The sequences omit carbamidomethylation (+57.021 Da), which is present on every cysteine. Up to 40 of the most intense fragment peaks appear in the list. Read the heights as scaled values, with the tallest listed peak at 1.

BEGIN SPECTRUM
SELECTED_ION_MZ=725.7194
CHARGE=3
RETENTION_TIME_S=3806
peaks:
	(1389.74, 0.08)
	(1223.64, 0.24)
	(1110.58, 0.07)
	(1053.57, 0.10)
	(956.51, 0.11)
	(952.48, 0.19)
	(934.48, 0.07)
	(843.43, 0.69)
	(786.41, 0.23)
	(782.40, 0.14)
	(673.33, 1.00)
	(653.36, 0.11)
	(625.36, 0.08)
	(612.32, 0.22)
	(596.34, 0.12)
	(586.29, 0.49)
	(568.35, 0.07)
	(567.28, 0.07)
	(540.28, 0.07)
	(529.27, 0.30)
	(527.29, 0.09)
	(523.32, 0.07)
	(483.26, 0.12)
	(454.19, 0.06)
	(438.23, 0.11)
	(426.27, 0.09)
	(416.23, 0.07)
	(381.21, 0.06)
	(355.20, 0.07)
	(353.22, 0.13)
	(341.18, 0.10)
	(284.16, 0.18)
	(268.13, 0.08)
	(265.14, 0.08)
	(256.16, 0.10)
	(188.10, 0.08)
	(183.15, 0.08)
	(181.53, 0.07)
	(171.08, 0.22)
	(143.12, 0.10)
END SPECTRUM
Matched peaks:
ion	m/z
y4	416.23
y5 +P[+15.9949]	529.27
y5 2+	265.14
y6 +G	586.29
y7 +S	673.33
y8 +I	786.41
y9 +G	843.43
y10 +L	956.51
y11 +P	1053.57
y11 2+	527.29
y12 +G	1110.58
y13 +P[+15.9949]	1223.64
y13 2+	612.32
b3 +GLP[+15.9949]	284.16
b4 +G	341.18
b8	653.36
b16	1389.74
a2	143.12
a3	256.16
a8	625.36
int P[+15.9949]G	171.08
int P[+15.9949]GP	268.13
int P[+15.9949]GIA	355.20
int P[+15.9949]GPL	381.21
int P[+15.9949]GPLG	438.23
int P[+15.9949]GIAGA	483.26
Candidates, best first: {"GLP[+15.9949]GIAGALGEP[+15.9949]GPLGISGP[+15.9949]P[+15.9949]GAR": "70%"}
Observed mass: 2174.136 Da

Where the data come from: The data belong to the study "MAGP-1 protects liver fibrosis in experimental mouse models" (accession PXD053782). The biological source of the sample is Mus musculus. The sample: material: liver extracellular matrix scaffold; genotype: wild type (Mfap2+/+ littermate); treatment: carbon tetrachloride (CCl4) injection; time: 8 weeks of CCl4; extract: decellularized insoluble matrix, in-solution digest. Proteolysis was carried out with trypsin. Acquisition details: instrument LTQ Orbitrap Elite, fragmentation HCD.